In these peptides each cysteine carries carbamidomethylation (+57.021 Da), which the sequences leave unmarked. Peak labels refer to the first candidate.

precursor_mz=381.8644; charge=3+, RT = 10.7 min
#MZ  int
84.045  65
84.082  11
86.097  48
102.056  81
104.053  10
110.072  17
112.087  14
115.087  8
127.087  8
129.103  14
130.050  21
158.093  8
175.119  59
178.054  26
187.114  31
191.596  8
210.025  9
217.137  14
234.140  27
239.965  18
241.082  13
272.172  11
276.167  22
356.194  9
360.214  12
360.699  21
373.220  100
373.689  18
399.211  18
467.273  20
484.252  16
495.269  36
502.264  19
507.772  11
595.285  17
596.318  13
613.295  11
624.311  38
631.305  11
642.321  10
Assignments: [(175.12, "y1 +R"), (276.17, "y2 +T"), (373.22, "y3 +P"), (187.11, "y3^2"), (502.26, "y4 +E"), (631.31, "y5 +E"), (507.77, "y8^2 +NRI"), (642.32, "b5"), (158.09, "y1-17"), (356.19, "y3-17"), (484.25, "y4-18"), (613.30, "y5-18"), (191.60, "b3-18^2"), (495.27, "b4-18"), (624.31, "b5-18"), (102.06, "a1"), (84.05, "Imm-E-18"), (86.10, "Imm-L/I"), (112.09, "Imm-R-17")]
Shortlist:
1. ENRIEEPTR [high, 99%]
Modifications: none | Formula: C46H78N16O18 | Monoisotopic mass: 1142.5680 Da | Precursor error: +2.9 ppm | Intensity explained: 65% | Bonds covered: 6 of 8 | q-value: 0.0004 | Protein: Putative general secretion pathway protein D (NITINOP_0218, A0A0S4KPV9) | Protein positions: 476-484 | Precursor neutral mass: 1142.571 Da

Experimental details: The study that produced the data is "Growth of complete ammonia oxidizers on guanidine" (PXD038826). Sample species: Candidatus Nitrospira inopinata. Proteins were proteolysed with trypsin. Which instrument and fragmentation? Q Exactive HF and HCD.